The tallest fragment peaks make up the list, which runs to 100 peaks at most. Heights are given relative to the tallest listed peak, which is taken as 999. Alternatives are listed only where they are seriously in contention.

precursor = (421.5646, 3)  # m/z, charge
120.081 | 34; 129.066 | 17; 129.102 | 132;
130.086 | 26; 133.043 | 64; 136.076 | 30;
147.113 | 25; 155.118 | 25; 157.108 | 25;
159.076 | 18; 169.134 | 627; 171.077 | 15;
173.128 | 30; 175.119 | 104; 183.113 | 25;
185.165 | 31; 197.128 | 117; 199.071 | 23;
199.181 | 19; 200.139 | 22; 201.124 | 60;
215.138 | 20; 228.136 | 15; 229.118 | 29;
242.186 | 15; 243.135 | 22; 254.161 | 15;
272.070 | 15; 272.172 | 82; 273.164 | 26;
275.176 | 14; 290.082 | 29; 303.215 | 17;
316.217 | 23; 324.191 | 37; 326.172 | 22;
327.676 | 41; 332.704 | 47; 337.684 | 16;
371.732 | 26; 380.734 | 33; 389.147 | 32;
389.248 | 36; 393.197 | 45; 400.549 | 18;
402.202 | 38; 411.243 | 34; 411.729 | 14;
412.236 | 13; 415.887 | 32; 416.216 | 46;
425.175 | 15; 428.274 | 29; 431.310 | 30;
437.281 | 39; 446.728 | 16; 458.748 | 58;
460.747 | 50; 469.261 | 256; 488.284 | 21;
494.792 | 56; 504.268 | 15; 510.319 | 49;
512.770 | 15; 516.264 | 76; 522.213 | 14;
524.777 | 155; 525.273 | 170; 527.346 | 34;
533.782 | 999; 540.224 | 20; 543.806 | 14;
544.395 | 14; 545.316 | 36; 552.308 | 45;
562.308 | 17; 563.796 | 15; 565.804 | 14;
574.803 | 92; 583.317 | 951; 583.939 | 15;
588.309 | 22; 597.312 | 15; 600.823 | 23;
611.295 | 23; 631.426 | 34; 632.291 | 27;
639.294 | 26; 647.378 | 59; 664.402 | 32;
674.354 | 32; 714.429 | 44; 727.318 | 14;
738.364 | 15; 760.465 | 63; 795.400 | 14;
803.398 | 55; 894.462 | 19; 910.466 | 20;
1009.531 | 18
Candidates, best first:
1. PVEC(+57.02)LHVRPR (high, 99%)
Chemical formula: C54H91N19O14S; Precursor error: +0.5 ppm; Bond coverage: 9 of 9; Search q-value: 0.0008; From protein: Alpha-2-macroglobulin (LOC127362165, A0A8P4G730); Protein positions: 648-657; Organism: Dicentrarchus labrax; Neutral mass: 1261.672 Da; Specificity: one end was not made by the enzyme
Peak annotations:
* 533.782 = y8²⁺
* 583.317 = y9²⁺
* 169.134 = a2
* 469.261 = y7²⁺
* 525.273 = y8-NH3²⁺
* 524.777 = y8-H2O²⁺
* 197.128 = b2
* 175.119 = y1
* 574.803 = y9-NH3²⁺
* 272.172 = y2
* 133.043 = immonium C(cam)
* 760.465 = y6-NH3
* 201.124 = int. VE-CO
* 647.378 = y5-NH3
* 460.747 = y7-NH3²⁺
* 510.319 = y4-NH3
* 332.704 = y5²⁺
* 324.191 = y5-NH3²⁺
* 389.248 = y6²⁺
* 527.346 = y4
* 411.243 = y3-NH3
* 380.734 = y6-NH3²⁺
* 664.402 = y5
* 389.147 = int. VEC(+57.02)
* 415.887 = parent-NH3³⁺
* 290.082 = int. EC(+57.02)
* 428.274 = y3
* 229.118 = int. VE
* 157.108 = y1-H2O
* 326.172 = b3
* 540.224 = int. EC(+57.02)LH
* 254.161 = y2-H2O
* 272.070 = int. EC(+57.02)-H2O

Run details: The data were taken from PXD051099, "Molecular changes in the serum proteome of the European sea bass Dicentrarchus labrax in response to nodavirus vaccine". Sample species: Dicentrarchus labrax. Conditions of this sample: material: blood serum. Proteolysis: trypsin. Note that the instrument was Orbitrap Exploris 480.